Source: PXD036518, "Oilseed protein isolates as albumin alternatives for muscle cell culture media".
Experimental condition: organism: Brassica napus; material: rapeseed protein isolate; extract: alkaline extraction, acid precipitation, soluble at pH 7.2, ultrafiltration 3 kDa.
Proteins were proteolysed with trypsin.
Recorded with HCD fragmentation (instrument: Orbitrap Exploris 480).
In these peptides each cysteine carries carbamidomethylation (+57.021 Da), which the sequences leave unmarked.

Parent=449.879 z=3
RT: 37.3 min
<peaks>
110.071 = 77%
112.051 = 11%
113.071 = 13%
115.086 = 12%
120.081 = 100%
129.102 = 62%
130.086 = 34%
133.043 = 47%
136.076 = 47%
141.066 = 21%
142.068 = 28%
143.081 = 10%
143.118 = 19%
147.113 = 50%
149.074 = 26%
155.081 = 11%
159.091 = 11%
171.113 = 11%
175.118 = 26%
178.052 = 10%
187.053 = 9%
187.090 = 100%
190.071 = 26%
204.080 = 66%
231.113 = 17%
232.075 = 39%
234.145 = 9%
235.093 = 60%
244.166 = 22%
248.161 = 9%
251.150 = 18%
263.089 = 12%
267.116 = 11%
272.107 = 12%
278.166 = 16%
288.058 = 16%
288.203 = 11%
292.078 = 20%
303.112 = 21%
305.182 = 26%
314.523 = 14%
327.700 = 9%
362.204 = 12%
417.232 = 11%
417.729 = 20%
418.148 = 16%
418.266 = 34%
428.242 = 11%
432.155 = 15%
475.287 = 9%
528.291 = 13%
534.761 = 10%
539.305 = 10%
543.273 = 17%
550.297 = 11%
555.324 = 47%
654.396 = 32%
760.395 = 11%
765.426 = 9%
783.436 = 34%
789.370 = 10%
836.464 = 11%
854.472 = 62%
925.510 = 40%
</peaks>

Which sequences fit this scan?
{"MMCAAEVHLGTK": "99%"}

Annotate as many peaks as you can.
- 147.113: y1
- 248.161: y2
- 305.182: y3
- 418.266: y4
- 555.324: y5
- 278.166: y5^2
- 654.396: y6
- 327.700: y6^2
- 783.436: y7
- 854.472: y8
- 925.510: y9
- 543.273: y10^2
- 263.089: b2
- 129.102: y1-18
- 130.086: y1-17
- 765.426: y7-18
- 836.464: y8-18
- 534.761: y10-17^2
- 235.093: a2
- 303.112: CAA internal
- 432.155: CAAE internal
- 110.071: imm H
- 133.043: imm C(cam)

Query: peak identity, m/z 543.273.
At m/z 543.273 the ion is y10^2, which denotes the last 10 residues (CAAEVHLGTK), charge 2+.

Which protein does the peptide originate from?
Small ribosomal subunit protein uS2 (LRP, Q9ZSR8, Brassica napus), residues 18 to 29; number of other genes with the same peptide: 14.